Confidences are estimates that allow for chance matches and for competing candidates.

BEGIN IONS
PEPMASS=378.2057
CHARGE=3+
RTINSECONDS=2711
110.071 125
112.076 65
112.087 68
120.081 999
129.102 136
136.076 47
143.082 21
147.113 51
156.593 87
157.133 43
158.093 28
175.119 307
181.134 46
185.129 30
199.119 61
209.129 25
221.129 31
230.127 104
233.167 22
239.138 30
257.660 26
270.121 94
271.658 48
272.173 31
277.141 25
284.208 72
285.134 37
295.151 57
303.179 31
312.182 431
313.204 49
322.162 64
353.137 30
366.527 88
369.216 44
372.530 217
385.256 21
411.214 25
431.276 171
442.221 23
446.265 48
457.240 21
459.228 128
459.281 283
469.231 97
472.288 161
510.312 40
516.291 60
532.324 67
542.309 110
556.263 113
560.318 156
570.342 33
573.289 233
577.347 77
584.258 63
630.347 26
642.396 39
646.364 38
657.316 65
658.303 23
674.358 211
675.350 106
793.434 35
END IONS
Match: [Acetyl]-RIFTNFHR
Reliability: tentative
Next best: [Acetyl]-RLFTNFHR (tentative)
I/L variants: identical fragment masses.
Fragment ions for the leading candidate: 120.081 -> F immonium, 175.119 -> y1, 573.289 -> y4, 372.530 -> prec-NH3+++, 674.358 -> b5, 431.276 -> a3, 560.318 -> b4, 110.071 -> H immonium, 556.263 -> y4-NH3, 542.309 -> b4-H2O, 230.127 -> y3++, 156.593 -> y2++, 284.208 -> a2, 112.087 -> R-NH3 immonium, 532.324 -> a4, 657.316 -> y5-NH3, 199.119 -> b1, 295.151 -> y2-NH3, 271.658 -> b4-H2O++, 646.364 -> a5, 285.134 -> internal FH, 158.093 -> y1-NH3, 442.221 -> y3-NH3

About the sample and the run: The biological material was derived from Homo sapiens. The digest was prepared with trypsin. Precursor fragmentation: HCD.